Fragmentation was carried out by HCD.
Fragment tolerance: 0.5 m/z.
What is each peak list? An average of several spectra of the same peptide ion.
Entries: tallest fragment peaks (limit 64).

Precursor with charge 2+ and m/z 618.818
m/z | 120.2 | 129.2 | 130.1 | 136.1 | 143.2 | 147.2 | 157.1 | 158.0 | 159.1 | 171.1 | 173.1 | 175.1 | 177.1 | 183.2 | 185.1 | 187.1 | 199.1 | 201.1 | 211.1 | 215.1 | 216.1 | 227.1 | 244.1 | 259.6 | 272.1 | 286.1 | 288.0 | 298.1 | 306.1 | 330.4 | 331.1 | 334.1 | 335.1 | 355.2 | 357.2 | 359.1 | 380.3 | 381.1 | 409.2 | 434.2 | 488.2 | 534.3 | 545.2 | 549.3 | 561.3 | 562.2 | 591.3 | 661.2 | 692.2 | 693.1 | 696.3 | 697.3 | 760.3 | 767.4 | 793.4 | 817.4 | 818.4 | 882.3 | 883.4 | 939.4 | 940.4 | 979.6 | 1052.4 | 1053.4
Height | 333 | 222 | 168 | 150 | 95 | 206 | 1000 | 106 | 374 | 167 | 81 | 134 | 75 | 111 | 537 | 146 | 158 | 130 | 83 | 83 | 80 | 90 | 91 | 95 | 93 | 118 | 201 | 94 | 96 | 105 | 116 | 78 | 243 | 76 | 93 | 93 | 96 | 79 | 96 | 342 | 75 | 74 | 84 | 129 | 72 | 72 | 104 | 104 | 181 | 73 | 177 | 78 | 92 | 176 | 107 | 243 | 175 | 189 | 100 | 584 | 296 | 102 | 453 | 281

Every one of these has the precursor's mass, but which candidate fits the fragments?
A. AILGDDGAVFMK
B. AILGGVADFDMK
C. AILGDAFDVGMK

C fits best.

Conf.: high, 99%
Ion assignments: 147.2: y1, 335.1: y3, 434.2: y4, 549.3: y5, 696.3: y6, 767.4: y7, 882.3: y8, 939.4: y9, 1052.4: y10, 185.1: b2, 298.1: b3, 355.2: b4, 157.1: a2, 120.2: imm(F), 697.3: y6 isotope, 883.4: y8 isotope, 940.4: y9 isotope, 1053.4: y10 isotope